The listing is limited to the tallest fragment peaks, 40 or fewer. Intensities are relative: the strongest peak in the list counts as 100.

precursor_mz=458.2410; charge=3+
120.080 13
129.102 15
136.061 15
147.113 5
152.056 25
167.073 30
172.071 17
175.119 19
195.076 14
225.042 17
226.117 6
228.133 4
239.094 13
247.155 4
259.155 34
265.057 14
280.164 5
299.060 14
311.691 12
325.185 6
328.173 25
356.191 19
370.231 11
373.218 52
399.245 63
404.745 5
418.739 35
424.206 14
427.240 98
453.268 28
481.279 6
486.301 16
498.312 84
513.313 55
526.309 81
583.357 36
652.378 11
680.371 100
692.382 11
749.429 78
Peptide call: RGNVVPS(+79.97)PLPTR (prob. 99%)
Mods: phosphorylation on S7
Molecular formula: C56H98N19O19P
Error: -0.9 ppm
Share of listed intensity explained: 58%
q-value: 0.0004
Source protein: Calcium-regulated heat-stable protein 1 (CARHSP1, Q9Y2V2)
Location: 35-46
Protein's organism: Homo sapiens
Precursor neutral mass: 1371.701 Da
Cleavage: one end was not made by the enzyme
Order taken from the database: R1-N3, P6-S7, P10-T11
Peak assignments:
* 172.071 = internal GN
* 175.119 = y1
* 265.057 = internal PS(+79.97)
* 328.173 = b3
* 356.191 = y3-NH3
* 373.218 = y3
* 399.245 = a4
* 424.206 = y7++
* 427.240 = b4
* 486.301 = y4
* 498.312 = a5
* 526.309 = b5
* 583.357 = y5
* 652.378 = y6-H3PO4
* 692.382 = b7-H3PO4
* 749.429 = y7-H3PO4

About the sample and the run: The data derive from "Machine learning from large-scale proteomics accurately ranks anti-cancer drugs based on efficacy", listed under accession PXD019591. Organism of origin: Homo sapiens. Recorded for this sample: material: cancer cell line. The sample was digested using trypsin. MS used: Q Exactive Plus.